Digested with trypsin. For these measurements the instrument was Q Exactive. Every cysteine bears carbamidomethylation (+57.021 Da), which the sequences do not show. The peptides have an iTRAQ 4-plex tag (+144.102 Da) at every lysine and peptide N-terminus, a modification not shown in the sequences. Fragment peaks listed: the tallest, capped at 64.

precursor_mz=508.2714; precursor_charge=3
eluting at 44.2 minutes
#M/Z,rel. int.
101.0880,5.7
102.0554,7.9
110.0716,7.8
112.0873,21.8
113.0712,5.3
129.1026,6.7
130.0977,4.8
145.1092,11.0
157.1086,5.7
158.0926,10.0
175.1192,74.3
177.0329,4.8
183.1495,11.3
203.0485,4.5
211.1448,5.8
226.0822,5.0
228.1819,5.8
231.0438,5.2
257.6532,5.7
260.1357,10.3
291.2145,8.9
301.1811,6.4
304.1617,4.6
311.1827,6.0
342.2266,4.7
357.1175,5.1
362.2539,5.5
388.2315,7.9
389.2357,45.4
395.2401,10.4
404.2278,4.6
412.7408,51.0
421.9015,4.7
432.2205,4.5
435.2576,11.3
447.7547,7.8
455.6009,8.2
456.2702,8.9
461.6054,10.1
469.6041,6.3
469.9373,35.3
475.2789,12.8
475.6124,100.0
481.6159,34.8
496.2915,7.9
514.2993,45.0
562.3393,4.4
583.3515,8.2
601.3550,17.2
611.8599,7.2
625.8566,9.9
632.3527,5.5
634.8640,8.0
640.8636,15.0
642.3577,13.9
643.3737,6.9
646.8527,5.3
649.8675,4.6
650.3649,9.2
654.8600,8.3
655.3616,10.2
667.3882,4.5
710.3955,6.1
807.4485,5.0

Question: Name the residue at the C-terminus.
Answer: Arginine (R)

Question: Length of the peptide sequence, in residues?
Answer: 10 residues long.

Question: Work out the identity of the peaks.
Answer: 475.61 = precursor-98(3+) | 175.12 = y1 | 412.74 = y7(2+) | 514.30 = y4 | 112.09 = imm R-17 | 601.36 = b3-98 | 183.15 = PL-28 internal | 145.11 = cleaved tag | 260.14 = b1 | 158.09 = y1-17 | 625.86 = b9-98(2+) | 650.36 = PGRPLE internal | 456.27 = b6-98(2+) | 583.35 = y9-98(2+) | 102.06 = imm E | 496.29 = y4-18 | 301.18 = b3-98(2+) | 710.40 = y6-17 | 311.18 = PGR internal | 211.14 = PL internal | 257.65 = y4(2+) | 157.11 = y1-18 | 807.45 = y7-17 | 404.23 = y7-17(2+) | 304.16 = y2

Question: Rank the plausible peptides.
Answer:
1. DKS(ph)PGRPLER: secure

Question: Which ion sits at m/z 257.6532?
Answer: The ion y4(2+) accounts for m/z 257.6532: the last 4 residues (PLER), charge 2+.

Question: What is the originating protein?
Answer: Citron Rho-interacting kinase (Cit, P49025), residues 1997 to 2006.

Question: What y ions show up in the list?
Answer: y1, y2, y4 and y7.

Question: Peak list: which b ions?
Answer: b1.